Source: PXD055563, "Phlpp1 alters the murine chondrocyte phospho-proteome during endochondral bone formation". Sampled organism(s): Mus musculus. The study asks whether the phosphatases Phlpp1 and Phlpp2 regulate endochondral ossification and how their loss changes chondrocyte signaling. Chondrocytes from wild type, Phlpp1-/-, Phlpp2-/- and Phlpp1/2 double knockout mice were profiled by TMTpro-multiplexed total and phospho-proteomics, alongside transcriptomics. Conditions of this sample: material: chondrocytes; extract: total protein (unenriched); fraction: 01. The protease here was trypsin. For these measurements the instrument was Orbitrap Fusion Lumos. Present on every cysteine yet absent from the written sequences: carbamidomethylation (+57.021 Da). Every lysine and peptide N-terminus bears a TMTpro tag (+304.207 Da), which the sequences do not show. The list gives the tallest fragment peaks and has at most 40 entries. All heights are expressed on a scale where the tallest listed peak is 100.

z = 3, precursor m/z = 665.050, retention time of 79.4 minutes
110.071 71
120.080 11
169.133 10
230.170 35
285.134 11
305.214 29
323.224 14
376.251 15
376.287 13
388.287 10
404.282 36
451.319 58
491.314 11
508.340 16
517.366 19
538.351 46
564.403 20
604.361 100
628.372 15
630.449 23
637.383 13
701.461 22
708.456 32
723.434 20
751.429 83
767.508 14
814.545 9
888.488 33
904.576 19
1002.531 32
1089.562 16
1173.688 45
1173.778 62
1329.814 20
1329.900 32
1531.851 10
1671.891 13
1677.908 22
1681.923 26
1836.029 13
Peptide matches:
  ALDFHNSPVGISK (near certain, 99%)
Matched intensity: 52%
Bond coverage: 9 of 12
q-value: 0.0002
Residues the ladder does not order: L2-D3, P8-V9, G10-I11
Fragment matches:
m/z 110.07: imm. H
m/z 120.08: imm. F
m/z 285.13: int. FH
m/z 305.21: tag ion
m/z 376.25: b(1)
m/z 451.32: y(1)
m/z 538.35: y(2)
m/z 604.36: b(3)
m/z 708.46: y(4)
m/z 723.43: a(4)
m/z 751.43: b(4)
m/z 888.49: b(5)
m/z 904.58: y(6)
m/z 1002.53: b(6)
m/z 1089.56: b(7)